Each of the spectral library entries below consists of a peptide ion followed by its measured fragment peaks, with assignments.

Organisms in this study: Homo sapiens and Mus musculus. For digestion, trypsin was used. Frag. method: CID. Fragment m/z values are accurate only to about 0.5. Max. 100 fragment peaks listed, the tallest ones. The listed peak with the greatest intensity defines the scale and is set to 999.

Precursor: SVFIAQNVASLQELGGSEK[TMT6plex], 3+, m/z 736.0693
* 334.11(130) <b3+>
* 376.26(542) <y1+>
* 410.37(171) <y6++>
* 447.29(156) <b4+>
* 474.97(79) <y7++>
* 487.21(67) <y2-H2O+>
* 500.18(69)
* 505.32(573) <y2+>
* 506.40(125) <y2+ iso1>
* 518.47(160)
* 519.44(74)
* 530.10(97)
* 538.70(215)
* 539.52(101)
* 557.07(62)
* 592.30(446) <y3+>
* 593.42(108) <y3+ iso1>
* 595.72(178)
* 628.05(110)
* 629.79(191) <b12++ or y10-H2O++>
* 630.47(128)
* 631.31(89)
* 639.06(507) <y10++>
* 646.31(139) <b6+>
* 649.39(580) <y4+>
* 650.34(95) <y4+ iso1>
* 662.51(73)
* 664.76(77)
* 665.55(250)
* 668.22(551)
* 668.94(62)
* 674.29(387) <y11++>
* 674.93(490)
* 685.29(140) <b13-H2O++>
* 686.49(145)
* 688.43(115)
* 691.62(66)
* 694.72(427) <b13++>
* 699.29(67)
* 700.30(74)
* 701.47(115)
* 706.37(999) <y5+>
* 707.48(243) <y5+ iso1>
* 708.30(68)
* 714.74(62)
* 715.72(128)
* 720.46(152)
* 722.68(86)
* 724.31(408) <y12++>
* 725.65(128)
* 742.30(71)
* 751.17(141) <b14++>
* 756.48(81)
* 760.40(119) <b7+>
* 770.82(112)
* 772.04(234)
* 779.39(289) <b15++>
* 780.26(138)
* 781.33(158)
* 799.30(66)
* 808.09(386) <b16++>
* 813.45(68)
* 819.38(161) <y6+>
* 827.19(75)
* 834.01(67)
* 835.76(80)
* 836.37(93)
* 836.99(103)
* 841.57(129)
* 842.36(146)
* 843.19(98)
* 843.80(67)
* 845.50(207)
* 851.50(236) <b17++>
* 852.25(133)
* 859.44(442) <b8+>
* 860.52(142) <b8+ iso1>
* 871.59(280)
* 872.40(82)
* 880.68(309) <y15++>
* 907.19(250)
* 908.10(78)
* 912.51(91) <b9-H2O+>
* 913.39(111)
* 916.14(123) <b18++>
* 916.87(67)
* 927.86(86)
* 930.38(356) <b9+>
* 931.46(125)
* 937.52(81)
* 941.41(66)
* 949.34(70)
* 1011.11(132)
* 1017.98(61)
* 1112.58(85) <b11-H2O+>
* 1113.62(100)
* 1130.57(119) <b11+>
* 1131.47(103) <b11+ iso1>
* 1258.62(68) <b12+>
* 1388.63(63)
Estimated confidence: 99%